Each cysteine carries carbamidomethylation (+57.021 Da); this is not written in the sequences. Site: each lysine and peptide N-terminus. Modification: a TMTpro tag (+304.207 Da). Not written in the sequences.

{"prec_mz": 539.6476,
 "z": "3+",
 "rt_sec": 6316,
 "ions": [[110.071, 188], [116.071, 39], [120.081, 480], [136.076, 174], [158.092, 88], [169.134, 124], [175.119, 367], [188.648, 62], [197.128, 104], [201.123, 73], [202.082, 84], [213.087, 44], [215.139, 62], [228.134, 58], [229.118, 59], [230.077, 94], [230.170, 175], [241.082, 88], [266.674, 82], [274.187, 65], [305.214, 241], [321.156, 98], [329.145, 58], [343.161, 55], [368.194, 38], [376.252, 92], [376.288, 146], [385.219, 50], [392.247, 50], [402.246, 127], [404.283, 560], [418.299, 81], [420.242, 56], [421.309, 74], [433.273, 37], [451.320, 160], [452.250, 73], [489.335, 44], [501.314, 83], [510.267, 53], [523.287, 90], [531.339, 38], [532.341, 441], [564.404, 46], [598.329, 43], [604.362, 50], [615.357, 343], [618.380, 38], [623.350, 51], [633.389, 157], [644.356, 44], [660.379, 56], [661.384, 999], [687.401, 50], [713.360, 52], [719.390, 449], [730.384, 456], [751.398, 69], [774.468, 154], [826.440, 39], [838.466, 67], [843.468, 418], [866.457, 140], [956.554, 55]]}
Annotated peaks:
y1-17: 158.092
y1: 175.119
internal LD-28: 201.123
internal DN-28: 202.082
internal VQ: 228.134
internal LD: 229.118
internal DN: 230.077
y2: 274.187
cleaved tag: 305.214
internal DNV: 329.145
internal LDN: 343.161
a1: 376.288
y3-17: 385.219
y3: 402.246
b1: 404.283
y4: 501.314
b2: 532.341
y5-17: 598.329
y5: 615.357
a3: 633.389
b3-17: 644.356
b3: 661.384
y6-17: 713.360
y6: 730.384
b4: 774.468
y7-17: 826.440
y7: 843.468
y8: 956.554
Candidates, best first:
1. VQEILDNVQVR 0.99
Modified residues: only the fixed ones; Elemental formula: C64[13C]7H122N18[15N]2O22; Calculated mass: 1615.9218 Da; Error: -0.5 ppm; From protein: Centriolar coiled-coil protein of 110 kDa (CCP110, O43303); Protein positions: 82-92; Taxon: Homo sapiens; Precursor neutral mass: 1615.921 Da; Order taken from the database: none

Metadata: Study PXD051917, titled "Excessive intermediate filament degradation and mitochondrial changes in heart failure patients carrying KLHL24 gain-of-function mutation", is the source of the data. The origin of the sample is Homo sapiens. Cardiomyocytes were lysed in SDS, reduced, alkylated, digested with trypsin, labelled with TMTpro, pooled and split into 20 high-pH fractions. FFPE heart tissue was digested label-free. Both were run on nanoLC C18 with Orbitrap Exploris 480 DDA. Cleaved with trypsin. Instrument: Orbitrap Exploris 480 (fragmentation by HCD).